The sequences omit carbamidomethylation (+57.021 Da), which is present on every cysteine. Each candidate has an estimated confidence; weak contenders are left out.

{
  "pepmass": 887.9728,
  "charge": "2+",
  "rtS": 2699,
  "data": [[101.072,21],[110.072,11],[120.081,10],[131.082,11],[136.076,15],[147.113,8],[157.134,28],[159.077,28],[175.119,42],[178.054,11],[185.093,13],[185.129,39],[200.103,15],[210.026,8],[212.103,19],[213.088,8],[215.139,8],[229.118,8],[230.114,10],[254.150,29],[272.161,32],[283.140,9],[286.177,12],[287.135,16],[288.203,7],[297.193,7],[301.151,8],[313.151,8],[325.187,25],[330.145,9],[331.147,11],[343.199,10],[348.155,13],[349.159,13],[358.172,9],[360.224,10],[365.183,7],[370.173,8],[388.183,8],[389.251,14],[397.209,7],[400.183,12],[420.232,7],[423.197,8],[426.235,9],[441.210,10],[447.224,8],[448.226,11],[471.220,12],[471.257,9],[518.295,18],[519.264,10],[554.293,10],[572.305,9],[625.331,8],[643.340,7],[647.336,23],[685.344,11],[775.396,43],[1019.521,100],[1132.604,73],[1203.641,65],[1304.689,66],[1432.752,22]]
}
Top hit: LASAQTALMLQEETIR, probability 0.99
Modified residues: none
Chemical formula: C75H131N21O26S
Theoretical neutral mass: 1773.9295 Da
Mass error: +0.9 ppm
Bond coverage: 13 of 15
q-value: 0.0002
Neutral mass: 1773.931 Da
Order taken from the database: L1-A2, M9-L10
Fragment matches:
m/z 101.072: immonium Q
m/z 131.082: int. AS-CO
m/z 157.134: a2
m/z 159.077: int. AS
m/z 175.119: y1
m/z 185.129: b2
m/z 200.103: int. AQ
m/z 212.103: int. QT-H2O
m/z 215.139: int. TI
m/z 230.114: int. QT
m/z 254.150: b3-H2O
m/z 272.161: b3
m/z 283.140: int. AQT-H2O
m/z 286.177: int. TAL
m/z 287.135: int. SAQ
m/z 288.203: y2
m/z 301.151: int. AQT
m/z 325.187: b4-H2O
m/z 343.199: b4
m/z 358.172: int. ASAQ
m/z 388.183: int. SAQT
m/z 389.251: y3
m/z 471.257: b5
m/z 518.295: y4
m/z 554.293: b6-H2O
m/z 572.305: b6
m/z 625.331: b7-H2O
m/z 643.340: b7
m/z 647.336: y5
m/z 775.396: y6
m/z 1019.521: y8
m/z 1132.604: y9
m/z 1203.641: y10
m/z 1304.689: y11
m/z 1432.752: y12

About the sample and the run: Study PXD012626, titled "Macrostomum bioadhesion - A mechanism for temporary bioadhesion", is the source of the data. Sampled organism(s): Macrostomum lignano. Sample details: strain: DV1; material: tail tissue; extract: deglycosylated. The digest was prepared with trypsin. Fragmentation: HCD; instrument: Q Exactive.